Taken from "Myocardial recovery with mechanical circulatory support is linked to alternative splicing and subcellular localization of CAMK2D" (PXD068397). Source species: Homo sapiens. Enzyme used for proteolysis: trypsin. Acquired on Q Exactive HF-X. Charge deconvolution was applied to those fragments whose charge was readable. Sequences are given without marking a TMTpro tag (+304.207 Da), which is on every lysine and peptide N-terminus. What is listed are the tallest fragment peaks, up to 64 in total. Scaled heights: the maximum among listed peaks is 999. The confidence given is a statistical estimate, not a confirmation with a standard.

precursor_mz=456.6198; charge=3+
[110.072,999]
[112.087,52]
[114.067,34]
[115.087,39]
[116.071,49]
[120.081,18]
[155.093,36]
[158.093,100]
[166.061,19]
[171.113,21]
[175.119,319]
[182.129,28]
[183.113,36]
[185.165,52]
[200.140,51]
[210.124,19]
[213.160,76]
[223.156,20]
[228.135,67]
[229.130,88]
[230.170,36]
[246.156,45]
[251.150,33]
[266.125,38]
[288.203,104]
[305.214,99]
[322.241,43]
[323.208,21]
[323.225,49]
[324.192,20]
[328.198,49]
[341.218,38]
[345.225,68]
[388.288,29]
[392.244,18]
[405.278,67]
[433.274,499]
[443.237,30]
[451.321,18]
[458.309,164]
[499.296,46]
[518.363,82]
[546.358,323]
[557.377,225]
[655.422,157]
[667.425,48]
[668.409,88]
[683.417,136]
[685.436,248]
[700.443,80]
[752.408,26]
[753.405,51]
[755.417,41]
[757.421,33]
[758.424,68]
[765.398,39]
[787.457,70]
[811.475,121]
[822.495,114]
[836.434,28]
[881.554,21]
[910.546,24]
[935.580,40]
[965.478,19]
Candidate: QLHQVIVAR [99%]
Modified residues: only the fixed ones; Molecular formula: C55[13C]7H107N17[15N]2O15; Theoretical neutral mass: 1366.8370 Da; Error: +0.4 ppm; Matched intensity: 79%; Bond coverage: 8 of 8; Source protein: Calpain-2 catalytic subunit (CAPN2, P17655); Protein positions: 641-649; Species: Homo sapiens; Specificity: one end was not made by the enzyme
Fragment annotation: 175.119 [y1] | 246.156 [y2] | 345.225 [y3] | 458.309 [y4] | 557.377 [y5] | 685.436 [y6] | 822.495 [y7] | 935.580 [y8] | 433.274 [b1] | 546.358 [b2] | 683.417 [b3] | 811.475 [b4] | 910.546 [b5] | 158.093 [y1-NH3] | 229.130 [y2-NH3] | 328.198 [y3-NH3] | 668.409 [y6-NH3] | 405.278 [a1] | 518.363 [a2] | 655.422 [a3] | 171.113 [int(VA)] | 185.165 [int(VI-CO)] | 200.140 [int(QV-CO)] | 213.160 [int(VI)] | 223.156 [int(LH-CO)] | 228.135 [int(QV)] | 251.150 [int(LH)] | 266.125 [int(HQ)] | 341.218 [int(QVI)] | 110.072 [Imm-H] | 112.087 [Imm-R-NH3] | 305.214 [cleaved tag]